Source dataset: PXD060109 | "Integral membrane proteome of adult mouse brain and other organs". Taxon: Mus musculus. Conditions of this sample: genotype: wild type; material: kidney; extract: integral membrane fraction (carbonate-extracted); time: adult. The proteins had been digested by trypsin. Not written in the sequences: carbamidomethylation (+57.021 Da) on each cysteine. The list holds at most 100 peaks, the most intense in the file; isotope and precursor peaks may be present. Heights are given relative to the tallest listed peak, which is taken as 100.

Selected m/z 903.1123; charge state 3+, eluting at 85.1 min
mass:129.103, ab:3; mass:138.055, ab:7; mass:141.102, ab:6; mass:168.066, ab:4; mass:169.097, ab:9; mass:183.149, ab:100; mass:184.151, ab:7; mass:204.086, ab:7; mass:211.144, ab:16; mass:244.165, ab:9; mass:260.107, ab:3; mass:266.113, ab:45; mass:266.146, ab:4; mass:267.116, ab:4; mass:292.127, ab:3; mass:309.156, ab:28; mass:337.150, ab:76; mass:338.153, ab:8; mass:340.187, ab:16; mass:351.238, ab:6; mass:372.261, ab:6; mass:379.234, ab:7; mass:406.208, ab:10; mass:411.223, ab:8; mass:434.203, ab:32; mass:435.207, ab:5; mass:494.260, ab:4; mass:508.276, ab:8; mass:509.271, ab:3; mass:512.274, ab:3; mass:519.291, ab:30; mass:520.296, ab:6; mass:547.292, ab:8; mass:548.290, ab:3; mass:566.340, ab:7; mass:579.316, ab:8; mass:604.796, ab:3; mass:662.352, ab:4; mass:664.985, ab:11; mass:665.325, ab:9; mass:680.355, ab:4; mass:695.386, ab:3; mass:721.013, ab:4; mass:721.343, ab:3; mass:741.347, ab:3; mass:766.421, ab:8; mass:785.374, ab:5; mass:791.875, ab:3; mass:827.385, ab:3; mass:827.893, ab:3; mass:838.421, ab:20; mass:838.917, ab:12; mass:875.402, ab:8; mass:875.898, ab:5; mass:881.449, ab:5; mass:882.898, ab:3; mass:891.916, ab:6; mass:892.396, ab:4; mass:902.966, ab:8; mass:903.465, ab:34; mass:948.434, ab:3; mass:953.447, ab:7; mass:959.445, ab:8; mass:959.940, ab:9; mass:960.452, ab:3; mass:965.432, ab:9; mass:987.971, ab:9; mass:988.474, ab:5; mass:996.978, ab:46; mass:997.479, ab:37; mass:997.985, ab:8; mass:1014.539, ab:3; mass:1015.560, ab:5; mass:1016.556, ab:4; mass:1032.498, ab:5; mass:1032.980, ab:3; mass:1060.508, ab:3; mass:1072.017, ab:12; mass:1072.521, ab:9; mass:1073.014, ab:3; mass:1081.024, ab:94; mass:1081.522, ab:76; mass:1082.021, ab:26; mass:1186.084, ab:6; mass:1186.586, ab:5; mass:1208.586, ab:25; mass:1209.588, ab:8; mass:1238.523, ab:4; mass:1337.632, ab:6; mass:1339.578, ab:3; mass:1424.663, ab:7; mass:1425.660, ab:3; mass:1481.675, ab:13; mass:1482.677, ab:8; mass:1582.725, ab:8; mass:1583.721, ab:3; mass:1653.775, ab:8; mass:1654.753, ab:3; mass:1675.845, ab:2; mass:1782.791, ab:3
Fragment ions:
mz,ion
129.103,y1-18
141.102,internal PA-28
169.097,internal PA
183.149,internal PI-28
184.151,internal PI-28 13C
211.144,internal PI
244.165,y2
266.113,b3
267.116,b3 13C
309.156,a4
337.150,b4
338.153,b4 13C
340.187,internal PLE
372.261,y3
379.234,internal PAPI
406.208,a5
411.223,internal APLE
434.203,b5
435.207,b5 13C
508.276,internal PAPLE
512.274,internal PLEAT
519.291,a6
520.296,a6 13C
547.292,b6
548.290,b6 13C
566.340,y5
579.316,internal PAPLEA
604.796,y11^2
695.386,y6
741.347,y14^2
766.421,y7
791.875,y15^2
827.385,y16^2
827.893,y16^2 13C
881.449,y8
882.898,y17-18^2
891.916,y17^2
987.971,y19-18^2
988.474,y19-18^2 13C
996.978,y19^2
997.479,y19^2 13C
997.985,y19^2 13C2
1032.498,y20^2
1072.017,y21-18^2
1072.521,y21-18^2 13C
1073.014,y21-18^2 13C2
1081.024,y21^2
1081.522,y21^2 13C
1082.021,y21^2 13C2
1186.084,y23^2
1186.586,y23^2 13C
1208.586,y11
1209.588,y11 13C
1337.632,y12
1424.663,y13
1425.660,y13 13C
1481.675,y14
1482.677,y14 13C
1582.725,y15
1583.721,y15 13C
1653.775,y16
1782.791,y17
Candidate peptides:
- E[-18.0106]GPAPIPAPLEATGSEPTEDAEGHKPK - likely
Neutral mass: 2706.315 Da